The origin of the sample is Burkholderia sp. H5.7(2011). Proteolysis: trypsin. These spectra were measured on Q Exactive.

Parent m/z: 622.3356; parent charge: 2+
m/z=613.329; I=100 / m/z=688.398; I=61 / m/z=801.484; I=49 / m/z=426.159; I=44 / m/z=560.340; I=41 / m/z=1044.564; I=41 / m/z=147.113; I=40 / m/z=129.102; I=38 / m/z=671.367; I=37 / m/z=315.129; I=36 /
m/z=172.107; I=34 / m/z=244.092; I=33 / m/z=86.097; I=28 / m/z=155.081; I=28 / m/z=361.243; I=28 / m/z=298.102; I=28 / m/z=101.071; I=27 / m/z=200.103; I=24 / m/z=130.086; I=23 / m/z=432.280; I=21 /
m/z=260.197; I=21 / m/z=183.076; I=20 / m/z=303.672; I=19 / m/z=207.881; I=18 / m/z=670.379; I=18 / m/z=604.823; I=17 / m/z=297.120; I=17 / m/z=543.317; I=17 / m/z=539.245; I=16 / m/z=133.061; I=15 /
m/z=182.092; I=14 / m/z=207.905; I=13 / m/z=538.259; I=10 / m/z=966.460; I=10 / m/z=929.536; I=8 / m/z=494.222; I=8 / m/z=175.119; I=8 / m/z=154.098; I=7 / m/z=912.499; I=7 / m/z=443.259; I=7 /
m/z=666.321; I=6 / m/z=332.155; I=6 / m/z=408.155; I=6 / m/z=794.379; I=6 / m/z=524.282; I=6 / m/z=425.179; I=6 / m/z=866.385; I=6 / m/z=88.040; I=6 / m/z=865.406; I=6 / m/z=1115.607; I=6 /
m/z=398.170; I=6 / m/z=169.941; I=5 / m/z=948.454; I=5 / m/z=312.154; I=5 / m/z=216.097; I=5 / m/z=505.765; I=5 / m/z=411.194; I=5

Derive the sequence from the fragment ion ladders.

Precursor m/z 622.3356, charge 2+, neutral mass 1242.657 Da.

y series, read from the C-terminus, starting from water plus a proton (19.018):
y1 147.113: +128.095 = K
y2 260.197: +113.084 = L/I
y3 361.243: +101.046 = T
y4 432.280: +71.037 = A
y5 560.340: +128.060 = Q
y6 688.398: +128.058 = Q
y7 801.484: +113.086 = L/I
y8 929.536: +128.052 = Q
y9 1044.564: +115.028 = D
y10 1115.607: +71.043 = A
From the final y ion to the whole peptide (MH+): 128.06 = Q

b ions: N-terminus first, starting mass one proton (1.007):
b2 200.103: +199.096 = a gap consistent with A + Q
b3 315.129: +115.026 = D

The matching peptide is QADQLQQATLK; 1242.657 Da is its calculated mass. The masses do not tell L from I, so that choice is not read from the ladders.

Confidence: near certain, 99%
Peak labels:
m/z 147.113: y(1)
m/z 260.197: y(2)
m/z 361.243: y(3)
m/z 432.280: y(4)
m/z 560.340: y(5)
m/z 688.398: y(6)
m/z 801.484: y(7)
m/z 929.536: y(8)
m/z 1044.564: y(9)
m/z 1115.607: y(10)
m/z 200.103: b(2)
m/z 315.129: b(3)
m/z 129.102: y(1)-H2O
m/z 130.086: y(1)-NH3
m/z 543.317: y(5)-NH3
m/z 670.379: y(6)-H2O
m/z 671.367: y(6)-NH3
m/z 912.499: y(8)-NH3
m/z 182.092: b(2)-H2O
m/z 183.076: b(2)-NH3
m/z 297.120: b(3)-H2O
m/z 298.102: b(3)-NH3
m/z 425.179: b(4)-H2O
m/z 426.159: b(4)-NH3
m/z 538.259: b(5)-H2O
m/z 539.245: b(5)-NH3
m/z 666.321: b(6)-H2O
m/z 794.379: b(7)-H2O
m/z 865.406: b(8)-H2O
m/z 866.385: b(8)-NH3
m/z 966.460: b(9)-H2O
m/z 101.071: a(1)
m/z 172.107: a(2)
m/z 613.329: precursor-H2O^2
m/z 216.097: internal-DQ-CO
m/z 244.092: internal-DQ
m/z 86.097: imm. L/I
m/z 88.040: imm. D